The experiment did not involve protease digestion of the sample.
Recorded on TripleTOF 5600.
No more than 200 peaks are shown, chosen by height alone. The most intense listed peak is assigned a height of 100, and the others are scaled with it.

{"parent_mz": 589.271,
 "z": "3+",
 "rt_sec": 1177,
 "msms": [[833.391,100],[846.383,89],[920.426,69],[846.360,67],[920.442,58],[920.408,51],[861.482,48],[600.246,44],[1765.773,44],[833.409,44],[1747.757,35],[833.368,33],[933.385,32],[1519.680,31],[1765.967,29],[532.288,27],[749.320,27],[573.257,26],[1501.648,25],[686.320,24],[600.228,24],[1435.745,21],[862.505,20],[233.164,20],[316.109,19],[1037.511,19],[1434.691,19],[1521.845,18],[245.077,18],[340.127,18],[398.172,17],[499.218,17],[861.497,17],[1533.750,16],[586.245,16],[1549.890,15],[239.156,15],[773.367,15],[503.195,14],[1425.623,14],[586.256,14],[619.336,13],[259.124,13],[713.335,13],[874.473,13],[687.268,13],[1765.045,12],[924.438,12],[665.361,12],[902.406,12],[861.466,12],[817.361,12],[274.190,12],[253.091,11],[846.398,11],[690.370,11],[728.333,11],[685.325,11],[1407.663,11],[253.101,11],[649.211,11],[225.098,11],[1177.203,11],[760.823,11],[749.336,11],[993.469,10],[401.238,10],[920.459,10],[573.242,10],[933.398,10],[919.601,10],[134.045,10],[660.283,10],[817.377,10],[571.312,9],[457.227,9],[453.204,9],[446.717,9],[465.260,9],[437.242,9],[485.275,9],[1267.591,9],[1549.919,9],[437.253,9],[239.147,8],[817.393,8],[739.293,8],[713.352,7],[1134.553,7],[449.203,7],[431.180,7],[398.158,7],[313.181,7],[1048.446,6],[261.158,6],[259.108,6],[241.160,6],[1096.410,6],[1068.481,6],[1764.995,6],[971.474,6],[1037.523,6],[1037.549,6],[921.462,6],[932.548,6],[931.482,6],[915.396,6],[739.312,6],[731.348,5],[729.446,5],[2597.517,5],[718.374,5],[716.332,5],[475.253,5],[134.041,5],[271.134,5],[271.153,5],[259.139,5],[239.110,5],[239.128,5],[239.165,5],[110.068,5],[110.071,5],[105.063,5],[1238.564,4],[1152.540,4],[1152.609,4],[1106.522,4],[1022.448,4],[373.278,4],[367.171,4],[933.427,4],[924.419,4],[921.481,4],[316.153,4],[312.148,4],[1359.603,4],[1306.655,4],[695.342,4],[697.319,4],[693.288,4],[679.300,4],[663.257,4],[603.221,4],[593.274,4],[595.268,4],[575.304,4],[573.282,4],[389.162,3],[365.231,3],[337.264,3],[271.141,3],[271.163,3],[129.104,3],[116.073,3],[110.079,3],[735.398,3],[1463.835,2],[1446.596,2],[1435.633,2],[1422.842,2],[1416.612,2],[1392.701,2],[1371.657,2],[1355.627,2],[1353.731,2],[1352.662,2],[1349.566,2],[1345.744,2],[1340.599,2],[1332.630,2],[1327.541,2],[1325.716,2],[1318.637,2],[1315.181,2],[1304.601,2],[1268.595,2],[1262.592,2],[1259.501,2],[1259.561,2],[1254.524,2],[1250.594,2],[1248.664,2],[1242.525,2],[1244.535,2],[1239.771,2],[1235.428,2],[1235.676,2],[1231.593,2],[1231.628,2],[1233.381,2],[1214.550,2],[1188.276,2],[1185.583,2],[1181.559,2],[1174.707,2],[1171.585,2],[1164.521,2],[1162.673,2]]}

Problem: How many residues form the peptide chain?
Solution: Length: 14 residues.

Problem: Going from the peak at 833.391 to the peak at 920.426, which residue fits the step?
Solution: The spacing comes out at 87.035. That corresponds to serine (S), residue mass 87.032.

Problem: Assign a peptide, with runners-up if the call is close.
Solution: FLRDWDSPYSHDLD 0.99

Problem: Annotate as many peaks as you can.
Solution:
mz,ion
110.071,imm H
134.045,y(1)
233.164,a(2)
261.158,b(2)
340.127,internal-SHD
453.204,internal-SHDL
499.218,y(4)
503.195,internal-YSHD
532.288,b(4)
573.242,internal-RDWD
586.245,y(5)
600.246,internal-PYSHD
690.370,a(5)
713.335,internal-PYSHDL
718.374,b(5)
749.320,y(6)
833.391,b(6)
846.360,y(7)
902.406,b(7)-18
915.396,y(8)-18
920.426,b(7)
933.398,y(8)
1048.446,y(9)
1267.591,b(10)
1268.595,b(10) M+1
1349.566,y(11)
1501.648,b(12)-18
1519.680,b(12)
1765.773,precursor

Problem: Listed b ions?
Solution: b2, b4, b5, b6, b7, b10 and b12.

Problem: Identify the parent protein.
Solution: 5'-3' exonuclease PLD3 (PLD3, Q8IV08), residues 464 to 477.